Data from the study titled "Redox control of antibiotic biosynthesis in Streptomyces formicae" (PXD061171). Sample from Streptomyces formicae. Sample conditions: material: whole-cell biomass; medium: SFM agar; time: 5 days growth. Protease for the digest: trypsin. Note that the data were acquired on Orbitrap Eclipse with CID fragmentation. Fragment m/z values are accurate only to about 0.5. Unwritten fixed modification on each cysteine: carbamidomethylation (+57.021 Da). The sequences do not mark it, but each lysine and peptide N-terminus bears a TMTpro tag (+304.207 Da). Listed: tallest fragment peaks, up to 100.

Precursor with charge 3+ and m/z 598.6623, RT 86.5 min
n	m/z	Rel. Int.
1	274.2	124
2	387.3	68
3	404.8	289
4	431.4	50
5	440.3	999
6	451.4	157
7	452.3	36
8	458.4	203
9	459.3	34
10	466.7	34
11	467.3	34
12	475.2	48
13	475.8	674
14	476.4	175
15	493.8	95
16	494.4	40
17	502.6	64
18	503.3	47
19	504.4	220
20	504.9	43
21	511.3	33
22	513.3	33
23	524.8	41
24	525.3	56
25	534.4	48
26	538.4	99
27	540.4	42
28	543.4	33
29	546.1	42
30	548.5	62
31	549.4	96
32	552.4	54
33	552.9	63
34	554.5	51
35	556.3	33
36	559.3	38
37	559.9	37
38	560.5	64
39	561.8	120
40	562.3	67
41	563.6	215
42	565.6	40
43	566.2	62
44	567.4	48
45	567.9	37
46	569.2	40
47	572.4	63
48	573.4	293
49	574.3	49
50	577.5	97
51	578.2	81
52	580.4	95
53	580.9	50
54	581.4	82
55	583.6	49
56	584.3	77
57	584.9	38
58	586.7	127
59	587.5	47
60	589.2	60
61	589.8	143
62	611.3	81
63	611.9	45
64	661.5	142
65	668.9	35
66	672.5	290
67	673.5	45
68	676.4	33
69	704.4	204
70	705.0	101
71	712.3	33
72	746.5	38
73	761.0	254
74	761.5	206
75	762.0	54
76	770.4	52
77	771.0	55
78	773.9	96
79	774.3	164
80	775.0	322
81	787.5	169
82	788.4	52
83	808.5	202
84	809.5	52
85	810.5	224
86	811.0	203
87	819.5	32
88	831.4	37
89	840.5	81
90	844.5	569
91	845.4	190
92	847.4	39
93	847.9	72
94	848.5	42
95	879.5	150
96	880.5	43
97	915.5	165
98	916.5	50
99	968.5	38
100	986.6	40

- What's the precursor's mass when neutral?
  A neutral mass of 1792.965 Da follows from (m/z − 1.00728) × 3.

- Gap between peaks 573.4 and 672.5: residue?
  A residue mass of 99.1, that of valine (V), matches the observed gap of 99.1.

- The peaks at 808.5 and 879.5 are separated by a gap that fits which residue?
  For a gap of 71.0, the match is alanine (A), with residue mass 71.0.

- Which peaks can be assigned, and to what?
  440.3 = y4-H2O; 475.8 = b7++; 844.5 = y8; 573.4 = y5; 672.5 = y6; 761.0 = b13++; 810.5 = b14++; 504.4 = b8++; 704.4 = b12++; 458.4 = y4 or y9++; 808.5 = b5; 845.4 = y8 13C; 787.5 = y7; 915.5 = y9; 879.5 = b6; 661.5 = b4; 274.2 = y2; 561.8 = b9++; 493.8 = y10++; 611.3 = b10++; 387.3 = y3; 809.5 = b5 13C; 788.4 = y7 13C; 916.5 = y9 13C; 574.3 = y5 13C; 673.5 = y6 13C; 880.5 = b6 13C; 986.6 = y10

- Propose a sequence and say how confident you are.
  LADGFAAGDVDALVR
Estimated confidence: secure

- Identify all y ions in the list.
  y2, y3, y5, y6, y7, y8, y9 and y10.

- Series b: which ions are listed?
  b4, b5, b6, b7, b8, b9, b10, b12, b13 and b14.

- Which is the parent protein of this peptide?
  Copper homeostasis protein cutC homolog (KY5_3647c, A0A291QB36), residues 63 to 77.

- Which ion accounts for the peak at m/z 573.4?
  Peak at m/z 573.4, assigned y5: the last 5 residues (DALVR), charge 1+.